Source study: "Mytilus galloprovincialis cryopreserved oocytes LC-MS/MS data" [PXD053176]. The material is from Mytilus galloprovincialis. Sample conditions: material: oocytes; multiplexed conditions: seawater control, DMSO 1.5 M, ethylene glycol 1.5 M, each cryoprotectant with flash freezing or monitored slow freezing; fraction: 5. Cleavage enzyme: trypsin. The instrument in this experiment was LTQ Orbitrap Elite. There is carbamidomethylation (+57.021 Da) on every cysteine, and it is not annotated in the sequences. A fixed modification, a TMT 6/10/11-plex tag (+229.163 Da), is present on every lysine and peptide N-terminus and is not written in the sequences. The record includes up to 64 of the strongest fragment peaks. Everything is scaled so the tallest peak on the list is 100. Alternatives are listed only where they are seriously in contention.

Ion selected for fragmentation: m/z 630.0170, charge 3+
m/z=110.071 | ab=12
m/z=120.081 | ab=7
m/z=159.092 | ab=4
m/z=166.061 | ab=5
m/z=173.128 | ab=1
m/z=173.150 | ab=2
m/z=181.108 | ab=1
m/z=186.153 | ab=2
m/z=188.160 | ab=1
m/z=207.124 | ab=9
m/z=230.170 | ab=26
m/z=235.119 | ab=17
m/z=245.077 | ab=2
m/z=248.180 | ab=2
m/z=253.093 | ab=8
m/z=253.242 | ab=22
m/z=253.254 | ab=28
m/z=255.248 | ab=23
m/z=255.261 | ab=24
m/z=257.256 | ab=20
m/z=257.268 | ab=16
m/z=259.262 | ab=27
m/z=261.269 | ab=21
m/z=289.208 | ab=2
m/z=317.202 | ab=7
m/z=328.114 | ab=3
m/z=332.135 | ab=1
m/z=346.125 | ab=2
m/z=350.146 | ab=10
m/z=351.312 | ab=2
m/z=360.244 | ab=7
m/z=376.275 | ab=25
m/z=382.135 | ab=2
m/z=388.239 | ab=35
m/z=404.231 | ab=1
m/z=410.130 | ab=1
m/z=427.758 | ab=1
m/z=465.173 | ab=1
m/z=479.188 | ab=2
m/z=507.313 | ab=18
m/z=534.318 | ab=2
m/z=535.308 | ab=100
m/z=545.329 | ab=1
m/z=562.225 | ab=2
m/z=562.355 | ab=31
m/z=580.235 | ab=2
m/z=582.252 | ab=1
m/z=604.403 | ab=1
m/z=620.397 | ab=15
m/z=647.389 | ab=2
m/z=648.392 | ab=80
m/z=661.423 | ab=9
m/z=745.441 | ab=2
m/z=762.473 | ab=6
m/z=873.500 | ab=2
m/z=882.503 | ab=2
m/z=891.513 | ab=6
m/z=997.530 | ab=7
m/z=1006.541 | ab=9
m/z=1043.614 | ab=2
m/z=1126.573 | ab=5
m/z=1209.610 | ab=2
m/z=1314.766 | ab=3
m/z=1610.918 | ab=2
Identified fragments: {"b3": 535.308, "b4": 648.392, "b2": 388.239, "y2": 562.355, "whole tag": 230.170, "y1": 376.275, "a3": 507.313, "int. PH": 235.119, "a4": 620.397, "Imm-H": 110.071, "int. PHD": 350.146, "y3": 661.423, "int. PH-CO": 207.124, "y6": 1006.541, "int. HD": 253.093, "Imm-F": 120.081, "b1": 317.202, "b7": 997.530, "a2": 360.244, "y4": 762.473, "y5": 891.513, "b8": 1126.573, "Imm-W": 159.092, "int. DET-H2O": 328.114, "b9-H2O": 1209.610, "int. PHDE": 479.188, "int. HDE": 382.135, "int. DE": 245.077, "y5-H2O": 873.500, "b6": 882.503, "b5": 745.441, "int. DET": 346.125, "a1": 289.208, "int. PHDET": 580.235, "y2-NH3": 545.329}
Proposed peptides:
- SAFLPHDETVWK (0.99)
Modifications: only the fixed ones; Theoretical neutral mass: 1887.0296 Da; Intensity explained: 68%; Protein match: Aladin (MGAL_10B045317, A0A8B6GVE8); Precursor neutral mass: 1887.029 Da